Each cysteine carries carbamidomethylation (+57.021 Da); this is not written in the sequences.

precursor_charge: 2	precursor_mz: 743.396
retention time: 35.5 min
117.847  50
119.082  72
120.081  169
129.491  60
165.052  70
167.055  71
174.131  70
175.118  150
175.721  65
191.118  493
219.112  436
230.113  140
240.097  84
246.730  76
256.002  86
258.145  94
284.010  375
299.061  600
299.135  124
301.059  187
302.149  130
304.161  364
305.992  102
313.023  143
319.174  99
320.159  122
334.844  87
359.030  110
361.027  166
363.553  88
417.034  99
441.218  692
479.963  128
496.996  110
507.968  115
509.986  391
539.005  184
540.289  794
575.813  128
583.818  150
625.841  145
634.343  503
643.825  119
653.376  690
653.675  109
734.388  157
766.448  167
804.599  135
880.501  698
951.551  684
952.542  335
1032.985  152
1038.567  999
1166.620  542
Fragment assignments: [(120.081, "imm. F"), (175.118, "y1"), (191.118, "a2"), (219.112, "b2"), (230.113, "TQ internal"), (302.149, "b3-18"), (304.161, "y2"), (320.159, "b3"), (441.218, "y3"), (540.289, "y4"), (583.818, "y10^2"), (634.343, "y11^2"), (653.376, "y5"), (734.388, "parent-18^2"), (766.448, "y6"), (880.501, "y7"), (951.551, "y8"), (1038.567, "y9"), (1166.620, "y10")]
Rank 1: AFTQSANLIVHQ[Deamidated]R, probability 99%
Mods: deamidation on Q12
Monoisotopic mass: 1484.7736 Da
Matched intensity: 62%
Bonds covered: 11 of 12
Species: Homo sapiens
Residues whose order the peaks leave open: A1-F2

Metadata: Source organism: Homo sapiens. Digestion protease: trypsin. Fragmentation method: HCD.